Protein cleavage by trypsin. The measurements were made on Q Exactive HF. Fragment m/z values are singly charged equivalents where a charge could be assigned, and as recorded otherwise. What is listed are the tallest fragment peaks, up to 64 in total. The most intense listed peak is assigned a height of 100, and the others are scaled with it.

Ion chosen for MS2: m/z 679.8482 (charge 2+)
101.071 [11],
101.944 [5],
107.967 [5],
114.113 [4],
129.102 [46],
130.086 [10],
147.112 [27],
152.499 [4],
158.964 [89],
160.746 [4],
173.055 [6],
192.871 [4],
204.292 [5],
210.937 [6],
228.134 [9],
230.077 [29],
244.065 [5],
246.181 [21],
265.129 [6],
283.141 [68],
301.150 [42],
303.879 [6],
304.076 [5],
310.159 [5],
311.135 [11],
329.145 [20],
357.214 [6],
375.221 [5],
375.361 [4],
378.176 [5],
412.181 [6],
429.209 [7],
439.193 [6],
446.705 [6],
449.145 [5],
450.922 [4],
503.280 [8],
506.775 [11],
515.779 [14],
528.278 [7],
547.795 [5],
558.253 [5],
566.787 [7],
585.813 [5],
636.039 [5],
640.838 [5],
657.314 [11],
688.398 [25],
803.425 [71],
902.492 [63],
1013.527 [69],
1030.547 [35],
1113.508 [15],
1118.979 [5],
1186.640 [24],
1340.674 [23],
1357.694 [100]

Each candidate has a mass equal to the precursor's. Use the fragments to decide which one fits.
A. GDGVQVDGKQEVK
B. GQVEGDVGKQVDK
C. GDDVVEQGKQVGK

GDGVQVDGKQEVK, labeled A. Matched b and y ions per candidate: 14 for A, 1 for B and 3 for C.

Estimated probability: 0.99
Explained peaks:
imm(Q)	101.071
y1-H2O	129.102
y1-NH3	130.086
y1	147.112
b2	173.055
internal VQ	228.134
b3	230.077
y2	246.181
a4	301.150
b4-H2O	311.135
b4	329.145
y3-H2O	357.214
y3	375.221
internal DGKQ	429.209
b5-H2O	439.193
y4	503.280
y9-H2O²⁺	506.775
y9²⁺	515.779
y6	688.398
y7	803.425
y8	902.492
y9-NH3	1013.527
y9	1030.547
b11	1113.508
y11	1186.640